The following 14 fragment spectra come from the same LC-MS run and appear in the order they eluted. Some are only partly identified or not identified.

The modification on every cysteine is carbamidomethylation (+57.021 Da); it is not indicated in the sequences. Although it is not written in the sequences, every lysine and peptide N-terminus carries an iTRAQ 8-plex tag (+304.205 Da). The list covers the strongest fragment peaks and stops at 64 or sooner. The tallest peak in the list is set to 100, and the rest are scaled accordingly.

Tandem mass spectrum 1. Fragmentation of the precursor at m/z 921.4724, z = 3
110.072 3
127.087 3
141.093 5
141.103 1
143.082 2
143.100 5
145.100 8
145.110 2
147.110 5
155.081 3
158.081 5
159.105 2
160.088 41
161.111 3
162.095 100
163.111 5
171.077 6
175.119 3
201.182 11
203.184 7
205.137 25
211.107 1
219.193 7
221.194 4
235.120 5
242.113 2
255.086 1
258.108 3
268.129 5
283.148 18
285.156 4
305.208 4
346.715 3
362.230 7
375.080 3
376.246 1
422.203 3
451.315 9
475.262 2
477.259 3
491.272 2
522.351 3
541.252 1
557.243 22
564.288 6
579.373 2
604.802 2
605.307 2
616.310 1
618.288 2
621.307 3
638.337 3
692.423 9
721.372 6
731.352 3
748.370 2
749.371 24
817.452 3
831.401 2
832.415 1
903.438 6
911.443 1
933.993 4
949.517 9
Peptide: GSDGQPGPP[+15.9949]GPP[+15.9949]GTAGFP[+15.9949]GSP[+15.9949]GAK
ID confidence: 30%
Observed mass: 2761.395 Da
What each peak is:
- 305.208: cleaved tag
- 346.715: y4++
- 362.230: b1
- 451.315: y1
- 475.262: y7++
- 522.351: y2
- 564.288: b3
- 579.373: y3
- 621.307: b4
- 692.423: y4
- 721.372: a5
- 731.352: b5-H2O
- 749.371: b5
- 903.438: b7
- 949.517: y7

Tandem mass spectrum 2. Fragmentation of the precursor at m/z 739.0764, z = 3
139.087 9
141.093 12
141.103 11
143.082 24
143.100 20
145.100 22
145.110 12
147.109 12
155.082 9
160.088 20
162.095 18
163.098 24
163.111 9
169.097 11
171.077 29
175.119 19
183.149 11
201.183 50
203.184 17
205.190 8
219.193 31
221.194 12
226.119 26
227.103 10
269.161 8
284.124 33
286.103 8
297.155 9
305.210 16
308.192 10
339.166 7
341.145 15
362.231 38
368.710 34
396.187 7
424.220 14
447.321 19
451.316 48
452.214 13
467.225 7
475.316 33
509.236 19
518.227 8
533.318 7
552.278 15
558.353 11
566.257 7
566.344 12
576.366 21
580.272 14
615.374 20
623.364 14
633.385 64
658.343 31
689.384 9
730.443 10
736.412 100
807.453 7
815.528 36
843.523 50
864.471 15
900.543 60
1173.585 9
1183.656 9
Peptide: GLTGPIGP[+15.9949]P[+15.9949]GPAGAP[+15.9949]GDK
ID confidence: 65%
Close rivals: GLTGPIGPP[+15.9949]GP[+15.9949]AGAP[+15.9949]GDK, 5%
Observed mass: 2214.207 Da
What each peak is (top candidate):
- 141.103: PA-CO internal
- 143.082: GP[+15.9949]-CO internal
- 155.082: GP internal
- 169.097: PA internal
- 171.077: GP[+15.9949] internal
- 226.119: GPA internal
- 227.103: P[+15.9949]P[+15.9949] internal
- 284.124: GP[+15.9949]P[+15.9949] internal
- 286.103: P[+15.9949]GD internal
- 297.155: PAGA internal
- 305.210: cleaved tag
- 339.166: P[+15.9949]GPA internal
- 341.145: GP[+15.9949]P[+15.9949]G internal
- 362.231: b1
- 368.710: y4++
- 396.187: P[+15.9949]GPAG internal
- 447.321: a2
- 451.316: y1
- 452.214: P[+15.9949]P[+15.9949]GPA internal
- 467.225: P[+15.9949]GPAGA internal
- 475.316: b2
- 509.236: P[+15.9949]P[+15.9949]GPAG internal
- 558.353: b3-H2O
- 566.344: y2
- 576.366: b3
- 615.374: b4-H2O
- 623.364: y3
- 633.385: b4
- 658.343: y11++
- 730.443: b5
- 736.412: y4
- 807.453: y5
- 815.528: a6
- 843.523: b6
- 864.471: y6
- 900.543: b7
- 1183.656: b10

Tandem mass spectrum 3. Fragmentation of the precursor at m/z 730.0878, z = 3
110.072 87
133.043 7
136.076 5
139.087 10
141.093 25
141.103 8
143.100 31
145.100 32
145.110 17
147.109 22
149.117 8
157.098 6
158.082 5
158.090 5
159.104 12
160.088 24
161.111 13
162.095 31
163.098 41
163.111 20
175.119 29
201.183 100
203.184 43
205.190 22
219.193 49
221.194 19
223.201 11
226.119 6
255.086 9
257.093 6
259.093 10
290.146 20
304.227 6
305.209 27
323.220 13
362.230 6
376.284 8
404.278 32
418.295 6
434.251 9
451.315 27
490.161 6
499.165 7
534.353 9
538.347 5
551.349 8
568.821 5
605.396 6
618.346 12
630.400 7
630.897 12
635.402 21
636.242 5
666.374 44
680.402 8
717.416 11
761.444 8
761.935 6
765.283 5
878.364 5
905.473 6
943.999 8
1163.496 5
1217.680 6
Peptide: VFDPQNDKPSK isolated at M+1
ID confidence: 85%
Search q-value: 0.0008; Observed mass: 2187.242 Da (M+1 peak); Stretches of unproven order: P4-D7
What each peak is:
- 305.209: cleaved tag
- 376.284: a1
- 404.278: b1
- 451.315: y1
- 534.353: y4++
- 538.347: y2
- 551.349: b2
- 635.402: y3
- 666.374: b3
- 761.444: y8++

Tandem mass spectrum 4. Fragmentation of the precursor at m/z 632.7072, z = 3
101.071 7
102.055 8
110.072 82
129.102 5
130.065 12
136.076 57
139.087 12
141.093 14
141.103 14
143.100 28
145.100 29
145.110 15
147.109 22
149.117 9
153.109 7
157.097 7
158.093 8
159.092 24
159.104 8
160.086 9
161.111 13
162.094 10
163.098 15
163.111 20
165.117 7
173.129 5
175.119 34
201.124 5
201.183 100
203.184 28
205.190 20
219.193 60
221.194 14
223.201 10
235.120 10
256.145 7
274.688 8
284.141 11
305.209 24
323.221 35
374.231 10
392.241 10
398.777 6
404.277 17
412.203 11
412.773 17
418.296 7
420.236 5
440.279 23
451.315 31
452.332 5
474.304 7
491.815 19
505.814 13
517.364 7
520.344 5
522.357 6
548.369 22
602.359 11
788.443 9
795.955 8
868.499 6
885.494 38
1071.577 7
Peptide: SKWPWQVSLR isolated at M+1
ID confidence: 99%
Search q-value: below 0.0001; Observed mass: 1895.100 Da (M+1 peak); Stretches of unproven order: V7-L9
What each peak is:
- 101.071: immonium Q
- 158.093: y1-NH3
- 159.092: immonium W
- 175.119: y1
- 392.241: b1
- 412.773: b2++
- 474.304: y4
- 505.814: b3++
- 602.359: y5
- 788.443: y6
- 795.955: b8-NH3++
- 885.494: y7
- 1071.577: y8

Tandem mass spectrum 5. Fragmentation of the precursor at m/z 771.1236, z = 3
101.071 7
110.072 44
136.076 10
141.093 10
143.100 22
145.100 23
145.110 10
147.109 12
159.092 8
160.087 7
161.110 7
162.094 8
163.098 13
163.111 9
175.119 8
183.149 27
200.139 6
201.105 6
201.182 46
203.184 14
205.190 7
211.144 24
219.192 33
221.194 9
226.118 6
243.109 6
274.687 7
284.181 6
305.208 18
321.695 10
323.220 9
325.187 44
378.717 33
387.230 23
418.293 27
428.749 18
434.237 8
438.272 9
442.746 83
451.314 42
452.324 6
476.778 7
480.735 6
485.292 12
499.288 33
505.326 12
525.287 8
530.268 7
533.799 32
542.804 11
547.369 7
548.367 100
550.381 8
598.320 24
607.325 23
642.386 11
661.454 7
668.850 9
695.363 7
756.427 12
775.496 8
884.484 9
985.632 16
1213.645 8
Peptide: LSHNQLSEIPLNLPK
ID confidence: 99%
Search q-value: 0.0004; Observed mass: 2310.349 Da; Stretches of unproven order: P10-L11
What each peak is:
- 101.071: immonium Q
- 110.072: immonium H
- 183.149: IP-CO internal
- 211.144: IP internal
- 243.109: NQ internal
- 274.687: y2++
- 305.208: cleaved tag
- 321.695: b3++
- 325.187: PLN internal
- 378.717: b4++
- 418.293: b1
- 434.237: b5-NH3++
- 438.272: IPLN internal
- 442.746: b5++
- 451.314: y1
- 499.288: b6++
- 505.326: b2
- 533.799: b7-H2O++
- 542.804: b7++
- 548.367: y2
- 598.320: b8-H2O++
- 607.325: b8++
- 642.386: b3
- 661.454: y3
- 756.427: b4
- 775.496: y4
- 884.484: b5
- 985.632: y6
- 1213.645: b8

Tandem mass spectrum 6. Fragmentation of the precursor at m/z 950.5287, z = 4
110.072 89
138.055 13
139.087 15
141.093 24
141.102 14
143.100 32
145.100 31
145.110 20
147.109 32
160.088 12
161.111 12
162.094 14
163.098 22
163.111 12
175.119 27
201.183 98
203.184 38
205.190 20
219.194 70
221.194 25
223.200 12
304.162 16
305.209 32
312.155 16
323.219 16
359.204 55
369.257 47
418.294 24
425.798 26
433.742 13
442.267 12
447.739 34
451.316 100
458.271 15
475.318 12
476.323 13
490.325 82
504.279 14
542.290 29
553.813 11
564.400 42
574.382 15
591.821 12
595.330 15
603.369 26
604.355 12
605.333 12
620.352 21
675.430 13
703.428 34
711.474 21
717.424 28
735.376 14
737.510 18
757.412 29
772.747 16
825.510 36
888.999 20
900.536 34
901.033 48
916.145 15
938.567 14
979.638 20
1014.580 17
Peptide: KIEPELDGSAQVTSHDASTNGLINFIK isolated at M+2
ID confidence: 75%
Close rivals: KIEPELDGSAQVTSHDASTN[+0.9840]GLINFIK isolated at M+1, 10%
Observed mass: 3798.086 Da (M+2 peak)
What each peak is (top candidate):
- 110.072: immonium H
- 305.209: cleaved tag
- 369.257: b1++
- 425.798: b2++
- 451.316: y1
- 490.325: b3++
- 564.400: y2
- 603.369: b5++
- 711.474: y3
- 717.424: b7++
- 737.510: b1
- 772.747: b16+++
- 825.510: y4
- 888.999: b11++
- 916.145: b21+++
- 979.638: b3

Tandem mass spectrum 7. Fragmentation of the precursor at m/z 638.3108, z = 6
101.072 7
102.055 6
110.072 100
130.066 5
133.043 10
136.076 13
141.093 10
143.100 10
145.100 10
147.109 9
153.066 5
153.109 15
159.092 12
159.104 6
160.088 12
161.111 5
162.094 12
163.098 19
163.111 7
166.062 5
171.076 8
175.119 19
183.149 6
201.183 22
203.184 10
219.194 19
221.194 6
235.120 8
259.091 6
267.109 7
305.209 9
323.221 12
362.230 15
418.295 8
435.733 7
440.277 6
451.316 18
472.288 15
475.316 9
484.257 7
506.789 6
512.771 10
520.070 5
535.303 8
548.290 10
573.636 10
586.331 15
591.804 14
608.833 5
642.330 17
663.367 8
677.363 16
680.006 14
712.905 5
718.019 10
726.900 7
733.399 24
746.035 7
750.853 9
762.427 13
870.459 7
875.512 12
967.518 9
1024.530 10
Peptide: GLTEGLHGFHVHEFGDNTAGCTSAGPHFNPLSR isolated at M+1
ID confidence: 95%
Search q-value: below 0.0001; Observed mass: 3823.821 Da (M+1 peak); Stretches of unproven order: T3-G5, H12-E13, F14-D16, T18-A19, G20-C21, P30-S32
What each peak is:
- 102.055: immonium E
- 110.072: immonium H
- 133.043: immonium C(cam)
- 175.119: y1
- 235.120: PH internal
- 267.109: HE internal
- 362.230: b1
- 435.733: y7++
- 472.288: y4
- 475.316: b2
- 484.257: y8++
- 506.789: b7++
- 512.771: y9++
- 535.303: b8++
- 548.290: y10++
- 573.636: b13+++
- 586.331: y5
- 591.804: y11++
- 608.833: b9++
- 642.330: y12++
- 677.363: b10++
- 680.006: b16+++
- 718.019: b17+++
- 726.900: b11++
- 733.399: y6
- 750.853: y14++
- 762.427: b5
- 870.459: y7
- 875.512: b6
- 967.518: y8
- 1024.530: y9

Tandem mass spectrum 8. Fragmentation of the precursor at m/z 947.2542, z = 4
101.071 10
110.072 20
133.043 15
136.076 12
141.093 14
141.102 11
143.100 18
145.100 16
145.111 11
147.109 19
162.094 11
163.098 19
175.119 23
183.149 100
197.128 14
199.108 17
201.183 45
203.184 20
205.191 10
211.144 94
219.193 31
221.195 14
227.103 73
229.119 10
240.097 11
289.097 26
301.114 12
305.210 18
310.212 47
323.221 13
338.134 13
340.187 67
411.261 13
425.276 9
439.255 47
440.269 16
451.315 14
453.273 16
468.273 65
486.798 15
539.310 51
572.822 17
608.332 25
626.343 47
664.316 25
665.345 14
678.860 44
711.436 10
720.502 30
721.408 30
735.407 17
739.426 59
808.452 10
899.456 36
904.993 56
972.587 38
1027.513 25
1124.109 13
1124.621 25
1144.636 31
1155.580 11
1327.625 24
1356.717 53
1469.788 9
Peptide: YASICQQN[+0.9840]GIVPIVEPEILPDGDHDLKR
ID confidence: 90%
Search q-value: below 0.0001; Observed mass: 3784.988 Da; Stretches of unproven order: N8-G9, I10-V11, P12-E15, P16-I18, P20-D21, G22-D23, H24-D25, L26-K27
What each peak is:
- 101.071: immonium Q
- 110.072: immonium H
- 133.043: immonium C(cam)
- 136.076: immonium Y
- 175.119: y1
- 183.149: PI-CO internal
- 197.128: VP internal
- 199.108: EP-CO internal
- 211.144: PI internal
- 227.103: EP internal
- 229.119: VE internal
- 289.097: CQ internal
- 301.114: QN[+0.9840]G internal
- 305.210: cleaved tag
- 310.212: IVP internal
- 340.187: PEI internal
- 439.255: PIVE internal
- 453.273: PEIL internal
- 468.273: b1
- 486.798: y5++
- 539.310: b2
- 572.822: y7++
- 608.332: b3-H2O
- 626.343: b3
- 665.345: PIVEPE internal
- 678.860: y9++
- 711.436: a4
- 720.502: y3
- 721.408: b4-H2O
- 735.407: y10++
- 739.426: b4
- 899.456: b5
- 904.993: y13++
- 972.587: y5
- 1027.513: b6
- 1124.109: y17++
- 1144.636: y7
- 1155.580: b7
- 1327.625: b9
- 1356.717: y9
- 1469.788: y10

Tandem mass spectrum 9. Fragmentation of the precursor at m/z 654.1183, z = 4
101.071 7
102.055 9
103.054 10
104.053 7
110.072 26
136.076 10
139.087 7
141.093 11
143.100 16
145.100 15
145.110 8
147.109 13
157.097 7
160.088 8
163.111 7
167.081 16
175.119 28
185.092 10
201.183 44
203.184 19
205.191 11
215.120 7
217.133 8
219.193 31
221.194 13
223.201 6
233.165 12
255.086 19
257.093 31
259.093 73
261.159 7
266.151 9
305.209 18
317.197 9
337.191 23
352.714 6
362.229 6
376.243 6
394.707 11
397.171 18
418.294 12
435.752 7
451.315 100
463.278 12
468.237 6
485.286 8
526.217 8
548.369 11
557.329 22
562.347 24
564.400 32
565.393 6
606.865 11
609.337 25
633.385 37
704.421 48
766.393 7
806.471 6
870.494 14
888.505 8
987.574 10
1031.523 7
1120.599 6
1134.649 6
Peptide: GTVAAPSVFIFPPSDEQLK isolated at M+2
ID confidence: 99%
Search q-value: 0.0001; Observed mass: 2612.444 Da (M+2 peak); Stretches of unproven order: P6-S7, I10-F11, P13-Q17
What each peak is:
- 101.071: immonium Q
- 102.055: immonium E
- 305.209: cleaved tag
- 362.229: b1
- 397.171: PPSD internal
- 451.315: y1
- 463.278: b2
- 562.347: b3
- 564.400: y2
- 609.337: y8++
- 633.385: b4
- 704.421: b5
- 870.494: b7-H2O
- 888.505: b7
- 987.574: b8
- 1120.599: y7
- 1134.649: b9

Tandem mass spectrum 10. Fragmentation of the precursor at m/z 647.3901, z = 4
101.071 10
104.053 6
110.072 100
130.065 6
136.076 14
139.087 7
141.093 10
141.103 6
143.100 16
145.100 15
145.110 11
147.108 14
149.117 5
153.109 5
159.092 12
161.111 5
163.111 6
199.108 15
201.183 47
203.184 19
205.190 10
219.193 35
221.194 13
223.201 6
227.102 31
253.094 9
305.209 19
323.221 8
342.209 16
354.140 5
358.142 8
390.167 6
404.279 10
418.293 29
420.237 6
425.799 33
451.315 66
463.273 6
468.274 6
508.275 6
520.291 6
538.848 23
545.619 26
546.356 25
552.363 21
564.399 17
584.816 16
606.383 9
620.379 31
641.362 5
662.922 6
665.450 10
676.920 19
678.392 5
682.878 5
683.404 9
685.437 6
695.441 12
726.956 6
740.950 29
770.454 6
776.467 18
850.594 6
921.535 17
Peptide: LKPEYLQALPEMLK isolated at M+1
ID confidence: 99%
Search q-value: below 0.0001; Observed mass: 2585.531 Da (M+1 peak); Stretches of unproven order: P3-E4, P10-E11
What each peak is:
- 101.071: immonium Q
- 104.053: immonium M
- 136.076: immonium Y
- 305.209: cleaved tag
- 358.142: PEM internal
- 390.167: PEY internal
- 418.293: b1
- 425.799: b2++
- 451.315: y1
- 538.848: b4++
- 564.399: y2
- 620.379: b5++
- 676.920: b6++
- 695.441: y3
- 740.950: b7++
- 776.467: b8++
- 850.594: b2
- 921.535: y5

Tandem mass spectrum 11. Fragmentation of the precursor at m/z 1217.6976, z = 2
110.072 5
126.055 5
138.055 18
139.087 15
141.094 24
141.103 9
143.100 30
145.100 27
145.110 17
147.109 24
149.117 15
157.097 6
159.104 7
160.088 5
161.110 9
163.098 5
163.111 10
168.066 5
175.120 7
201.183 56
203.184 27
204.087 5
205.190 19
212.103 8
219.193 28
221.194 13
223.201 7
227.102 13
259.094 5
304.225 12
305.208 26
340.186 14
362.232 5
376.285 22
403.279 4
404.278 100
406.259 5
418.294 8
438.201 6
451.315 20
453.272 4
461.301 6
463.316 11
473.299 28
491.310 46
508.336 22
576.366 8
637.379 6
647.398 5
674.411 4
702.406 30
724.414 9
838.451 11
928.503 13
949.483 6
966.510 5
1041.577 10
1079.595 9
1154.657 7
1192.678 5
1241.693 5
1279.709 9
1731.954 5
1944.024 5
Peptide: VSPNPELLSLLQNSEGK isolated at M+1
ID confidence: 99%
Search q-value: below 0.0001; Observed mass: 2433.381 Da (M+1 peak); Stretches of unproven order: P3-N4, P5-E6
What each peak is:
- 212.103: PN internal
- 227.102: PE internal
- 305.208: cleaved tag
- 340.186: PEL internal
- 376.285: a1
- 404.278: b1
- 451.315: y1
- 463.316: a2
- 473.299: b2-H2O
- 491.310: b2
- 508.336: y2
- 637.379: y3
- 674.411: a4
- 702.406: b4
- 724.414: y4
- 838.451: y5
- 928.503: b6
- 949.483: y6-NH3
- 966.510: y6
- 1041.577: b7
- 1079.595: y7
- 1154.657: b8
- 1192.678: y8
- 1241.693: b9
- 1279.709: y9
- 1731.954: y13

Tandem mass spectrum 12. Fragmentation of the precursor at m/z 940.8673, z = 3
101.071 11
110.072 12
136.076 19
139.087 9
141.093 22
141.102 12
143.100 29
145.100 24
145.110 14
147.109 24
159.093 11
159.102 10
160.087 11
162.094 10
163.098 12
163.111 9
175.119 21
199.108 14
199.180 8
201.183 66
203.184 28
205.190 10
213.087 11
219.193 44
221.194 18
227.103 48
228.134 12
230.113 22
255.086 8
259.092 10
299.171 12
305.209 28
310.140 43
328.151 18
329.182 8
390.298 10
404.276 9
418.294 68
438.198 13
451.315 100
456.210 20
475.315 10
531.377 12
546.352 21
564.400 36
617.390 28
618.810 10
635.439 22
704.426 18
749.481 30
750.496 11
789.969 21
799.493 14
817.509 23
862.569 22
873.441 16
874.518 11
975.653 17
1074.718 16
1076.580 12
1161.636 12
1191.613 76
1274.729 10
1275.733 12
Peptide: LGAASLGSDDPETQVVLINAIK isolated at M+1
ID confidence: 98%
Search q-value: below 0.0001; Observed mass: 2819.580 Da (M+1 peak); Stretches of unproven order: S8-D9, P11-V15
What each peak is:
- 101.071: immonium Q
- 230.113: AAS internal
- 299.171: INA internal
- 310.140: PET-H2O internal
- 328.151: PET internal
- 329.182: TQV internal
- 390.298: a1
- 418.294: b1
- 451.315: y1
- 456.210: PETQ internal
- 475.315: b2
- 546.352: b3
- 564.400: y2
- 617.390: b4
- 635.439: y3
- 704.426: b5
- 749.481: y4
- 799.493: b6-H2O
- 817.509: b6
- 862.569: y5
- 874.518: b7
- 975.653: y6
- 1074.718: y7
- 1076.580: b9
- 1191.613: b10

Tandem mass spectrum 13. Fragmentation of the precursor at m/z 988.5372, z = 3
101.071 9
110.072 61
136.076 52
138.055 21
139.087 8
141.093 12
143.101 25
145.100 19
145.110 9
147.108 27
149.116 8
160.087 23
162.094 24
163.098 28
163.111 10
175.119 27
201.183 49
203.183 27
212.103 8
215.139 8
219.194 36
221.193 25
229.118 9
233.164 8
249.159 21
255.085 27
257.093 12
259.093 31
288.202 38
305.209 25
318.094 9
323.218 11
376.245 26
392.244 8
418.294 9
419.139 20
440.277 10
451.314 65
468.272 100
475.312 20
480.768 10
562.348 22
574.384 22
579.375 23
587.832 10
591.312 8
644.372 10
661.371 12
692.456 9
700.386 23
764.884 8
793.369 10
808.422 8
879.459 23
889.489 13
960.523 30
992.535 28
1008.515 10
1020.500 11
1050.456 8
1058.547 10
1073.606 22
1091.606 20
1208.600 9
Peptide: AVVGEEALTSDDLLYLEFLQK isolated at M+2
ID confidence: 90%
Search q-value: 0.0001; Observed mass: 2962.590 Da (M+2 peak); Stretches of unproven order: G4-E6, T9-F18
What each peak is:
- 101.071: immonium Q
- 136.076: immonium Y
- 305.209: cleaved tag
- 318.094: SDD internal
- 376.245: b1
- 419.139: TSDD internal
- 451.314: y1
- 475.312: b2
- 562.348: y2-NH3
- 574.384: b3
- 579.375: y2
- 692.456: y3
- 889.489: b6
- 960.523: b7
- 992.535: y14-H2O++
- 1073.606: b8

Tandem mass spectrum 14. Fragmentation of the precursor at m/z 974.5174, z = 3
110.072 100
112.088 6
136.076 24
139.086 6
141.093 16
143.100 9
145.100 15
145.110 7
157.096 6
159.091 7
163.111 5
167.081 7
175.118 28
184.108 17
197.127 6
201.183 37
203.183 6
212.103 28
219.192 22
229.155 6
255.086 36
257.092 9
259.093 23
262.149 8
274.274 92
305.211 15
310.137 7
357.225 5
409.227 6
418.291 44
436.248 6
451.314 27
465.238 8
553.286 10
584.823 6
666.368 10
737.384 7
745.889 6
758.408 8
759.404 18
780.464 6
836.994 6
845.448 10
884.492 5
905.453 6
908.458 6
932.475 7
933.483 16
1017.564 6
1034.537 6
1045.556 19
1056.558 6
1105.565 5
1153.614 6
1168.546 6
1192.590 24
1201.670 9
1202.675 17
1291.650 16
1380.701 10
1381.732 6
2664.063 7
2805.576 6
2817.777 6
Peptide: LTTPTYGDLNHLVSATMSGVTTS[-18.0106]LR
ID confidence: 20%
Close rivals: LTTPTYGDLNHLVSATMSGVTT[-18.0106]SLR, 5%; LTTPTYGDLNHLVSATMSGVT[-18.0106]TSLR, 5%
Observed mass: 2920.530 Da
What each peak is (top candidate):
- 110.072: immonium H
- 112.088: immonium R-NH3
- 136.076: immonium Y
- 175.118: y1
- 305.211: cleaved tag
- 357.225: y3
- 418.291: b1
- 553.286: y11++
- 759.404: b11++
- 933.483: y9
- 1034.537: y10
- 1105.565: y11
- 1153.614: b8
- 1192.590: y12
- 1291.650: y13

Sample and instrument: Biological source: Homo sapiens. The study looks for proteins that differ in uterosacral ligament connective tissue between women with pelvic organ prolapse and control women. Tissue from four prolapse patients and four controls was labelled with iTRAQ, and the labelled samples were pooled and analysed together; candidates were checked by western blot. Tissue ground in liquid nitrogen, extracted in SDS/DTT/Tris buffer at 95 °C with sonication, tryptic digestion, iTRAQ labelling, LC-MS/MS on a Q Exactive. The sample: material: uterosacral ligament connective tissue. Enzymatic digestion was performed using trypsin. The instrument in this experiment was Q Exactive.